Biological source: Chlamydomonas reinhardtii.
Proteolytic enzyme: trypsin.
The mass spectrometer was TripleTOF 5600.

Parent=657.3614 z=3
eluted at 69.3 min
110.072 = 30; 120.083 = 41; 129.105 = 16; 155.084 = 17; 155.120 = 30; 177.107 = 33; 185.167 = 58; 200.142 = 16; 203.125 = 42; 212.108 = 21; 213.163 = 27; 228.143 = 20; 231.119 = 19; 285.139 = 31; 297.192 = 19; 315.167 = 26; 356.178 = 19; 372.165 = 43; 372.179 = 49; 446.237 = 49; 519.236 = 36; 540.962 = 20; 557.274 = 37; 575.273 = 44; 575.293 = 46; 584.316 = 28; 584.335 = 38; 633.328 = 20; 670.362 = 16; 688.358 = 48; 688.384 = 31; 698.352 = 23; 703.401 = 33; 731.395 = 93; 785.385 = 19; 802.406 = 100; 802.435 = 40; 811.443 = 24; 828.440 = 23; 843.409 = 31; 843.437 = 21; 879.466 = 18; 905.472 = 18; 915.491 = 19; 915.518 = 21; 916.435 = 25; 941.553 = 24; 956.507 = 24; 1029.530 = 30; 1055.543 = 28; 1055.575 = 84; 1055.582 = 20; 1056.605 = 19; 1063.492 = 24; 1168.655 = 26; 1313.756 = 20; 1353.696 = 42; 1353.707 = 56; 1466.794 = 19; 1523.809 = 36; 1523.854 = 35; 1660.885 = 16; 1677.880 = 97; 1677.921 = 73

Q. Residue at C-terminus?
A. K (lysine).

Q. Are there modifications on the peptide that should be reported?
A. No reportable modification.

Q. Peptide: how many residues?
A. Length: 17 residues.

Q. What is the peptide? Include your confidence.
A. LVYAHFPININIENQGK (99%)

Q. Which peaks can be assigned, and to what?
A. 446.237 y(4), 575.273 y(5), 688.358 y(6), 802.406 y(7), 915.491 y(8), 1029.530 y(9), 1523.809 y(13), 879.466 y(15) 2+, 213.163 b(2), 584.316 b(5), 731.395 b(6), 828.440 b(7), 1055.575 b(9), 1168.655 b(10), 315.167 y(3)-NH3, 557.274 y(5)-H2O, 670.362 y(6)-H2O, 785.385 y(7)-NH3, 633.328 b(11)-NH3 2+, 185.167 a(2), 372.165 internal YAH, 519.236 internal YAHF, 110.072 H immonium, 120.083 F immonium

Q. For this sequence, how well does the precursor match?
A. Since the calculated m/z is 657.3547, the error works out to +10.3 ppm.

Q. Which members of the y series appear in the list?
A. y4, y5, y6, y7, y8, y9, y13 and y15.

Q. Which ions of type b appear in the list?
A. b2, b5, b6, b7, b9 and b10.